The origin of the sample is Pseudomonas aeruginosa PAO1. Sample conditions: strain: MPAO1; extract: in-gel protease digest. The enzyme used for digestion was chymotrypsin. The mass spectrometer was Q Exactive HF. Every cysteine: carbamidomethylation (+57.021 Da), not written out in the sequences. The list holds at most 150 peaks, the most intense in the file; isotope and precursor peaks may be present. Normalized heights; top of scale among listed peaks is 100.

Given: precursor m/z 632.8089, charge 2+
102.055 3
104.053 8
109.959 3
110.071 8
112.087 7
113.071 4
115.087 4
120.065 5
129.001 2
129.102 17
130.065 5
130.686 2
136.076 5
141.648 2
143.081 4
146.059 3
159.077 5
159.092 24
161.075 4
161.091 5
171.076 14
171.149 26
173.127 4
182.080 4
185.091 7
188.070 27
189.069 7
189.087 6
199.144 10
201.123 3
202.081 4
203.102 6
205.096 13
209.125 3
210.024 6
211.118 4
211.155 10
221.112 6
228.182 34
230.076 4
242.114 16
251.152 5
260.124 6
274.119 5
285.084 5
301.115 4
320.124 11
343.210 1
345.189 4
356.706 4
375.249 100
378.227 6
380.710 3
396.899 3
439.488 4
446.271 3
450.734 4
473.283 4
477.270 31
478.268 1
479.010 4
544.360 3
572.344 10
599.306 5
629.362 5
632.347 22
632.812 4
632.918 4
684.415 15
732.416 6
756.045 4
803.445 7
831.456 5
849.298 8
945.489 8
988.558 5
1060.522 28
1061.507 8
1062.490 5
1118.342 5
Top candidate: TSRKVGMANDW
How sure: confident
Mods: none
Calculated monoisotopic mass: 1263.6030 Da
Cleavages seen: 9 of 10
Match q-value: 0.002
Protein: Putative 2C-like protein phosphatase (PA4673.14, C6JW52)
Organism: Pseudomonas aeruginosa
Measured neutral mass: 1263.603 Da
Peptide ends: one end was not made by the enzyme
Residues whose order the peaks leave open: T1-S2
Peak assignments: 104.053 is immonium M | 112.087 is immonium R-NH3 | 159.092 is immonium W | 161.091 is a2 | 171.076 is b2-H2O | 189.087 is b2 | 205.096 is y1 | 301.115 is int(AND) | 320.124 is y2 | 345.189 is b3 | 380.710 is b7^2 | 473.283 is b4 | 544.360 is a5 | 572.344 is b5 | 629.362 is b6 | 632.812 is precursor^2 | 831.456 is b8 | 945.489 is b9 | 1060.522 is b10